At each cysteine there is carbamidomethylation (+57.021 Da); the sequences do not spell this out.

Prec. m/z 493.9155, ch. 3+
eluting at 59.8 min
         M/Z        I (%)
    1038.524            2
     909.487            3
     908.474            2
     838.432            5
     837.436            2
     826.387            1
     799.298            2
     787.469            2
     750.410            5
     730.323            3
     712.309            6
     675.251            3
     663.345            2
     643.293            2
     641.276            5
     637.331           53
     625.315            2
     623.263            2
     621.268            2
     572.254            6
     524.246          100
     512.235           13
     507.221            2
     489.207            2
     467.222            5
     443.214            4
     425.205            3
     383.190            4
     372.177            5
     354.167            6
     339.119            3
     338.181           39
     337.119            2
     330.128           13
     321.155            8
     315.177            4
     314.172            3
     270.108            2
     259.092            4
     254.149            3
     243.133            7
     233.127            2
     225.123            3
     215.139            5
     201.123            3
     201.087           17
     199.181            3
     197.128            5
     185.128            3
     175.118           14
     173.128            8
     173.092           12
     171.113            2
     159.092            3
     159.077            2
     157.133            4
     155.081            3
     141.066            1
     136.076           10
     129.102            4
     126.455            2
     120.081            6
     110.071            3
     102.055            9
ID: AEELEASLLGEYR (99%)
Modifications: none
Molecular formula: C64H102N16O24
Calculated mass: 1478.7253 Da
Matched intensity: 79%
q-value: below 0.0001
Protein's organism: Sordaria macrospora
Precursor neutral mass: 1478.725 Da
Order not fixed by the main ion series: A1-E2
Peak identities: 102.055 -> imm(E), 136.076 -> imm(Y), 141.066 -> AS-H2O internal, 159.077 -> AS internal, 171.113 -> LG internal, 173.092 -> a2, 173.128 -> SL-CO internal, 175.118 -> y1, 201.087 -> b2, 201.123 -> SL internal, 215.139 -> EL-CO internal, 225.123 -> EL-H2O internal, 243.133 -> EL internal, 259.092 -> EE internal, 314.172 -> LEA internal, 321.155 -> y2-NH3, 330.128 -> b3, 338.181 -> y2, 354.167 -> EEL-H2O internal, 372.177 -> EEL internal, 425.205 -> b4-H2O, 443.214 -> b4, 467.222 -> y3, 507.221 -> y4-NH3, 524.246 -> y4, 572.254 -> b5, 637.331 -> y5, 643.293 -> b6, 712.309 -> b7-H2O, 730.323 -> b7, 750.410 -> y6, 837.436 -> y7, 908.474 -> y8

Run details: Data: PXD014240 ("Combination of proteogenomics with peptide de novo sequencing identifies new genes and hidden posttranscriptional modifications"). Sample from Sordaria macrospora. Sample conditions: strain: R19027 (wild type); genotype: wild type; genome: PRJNA391581; material: mycelium; time: 7 days; medium: BMM liquid medium; method: trypsin digestion, pH 8. Enzyme: trypsin.